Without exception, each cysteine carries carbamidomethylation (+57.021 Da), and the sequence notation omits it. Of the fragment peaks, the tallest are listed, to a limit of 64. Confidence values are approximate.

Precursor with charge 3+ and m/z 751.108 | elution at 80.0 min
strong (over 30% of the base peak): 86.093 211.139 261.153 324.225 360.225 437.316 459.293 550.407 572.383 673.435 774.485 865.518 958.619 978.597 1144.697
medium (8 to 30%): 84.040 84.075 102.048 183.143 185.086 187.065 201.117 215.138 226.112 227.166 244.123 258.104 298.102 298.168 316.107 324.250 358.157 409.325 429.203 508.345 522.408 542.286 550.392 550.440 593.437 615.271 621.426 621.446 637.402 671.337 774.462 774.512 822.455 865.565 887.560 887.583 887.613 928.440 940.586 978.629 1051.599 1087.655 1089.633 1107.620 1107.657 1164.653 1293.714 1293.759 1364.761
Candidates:
1) PLLIIAEDIEGEALTTLVVNK, probability 0.99
Formula: C102H175N23O33
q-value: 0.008
Source protein: Chaperonin GroEL (groEL, P42383)
Location: 245-265
Species: Helicobacter pylori
Observed mass: 2250.302 Da
Order taken from the database: P1-L3, E7-D8, N20-K21
Labelled peaks: 215.138 int LT, 261.153 y2, 324.225 b3, 360.225 y3, 437.316 b4, 459.293 y4, 550.392 b5, 572.383 y5, 593.437 a6, 621.426 b6, 673.435 y6, 774.462 y7, 865.518 b8, 887.560 y8, 940.586 y9-H2O, 978.597 b9, 1087.655 y10, 1089.633 b10-H2O, 1107.620 b10, 1164.653 b11, 1293.714 b12

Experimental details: Experimental condition: organism: Helicobacter pylori. Digest: trypsin.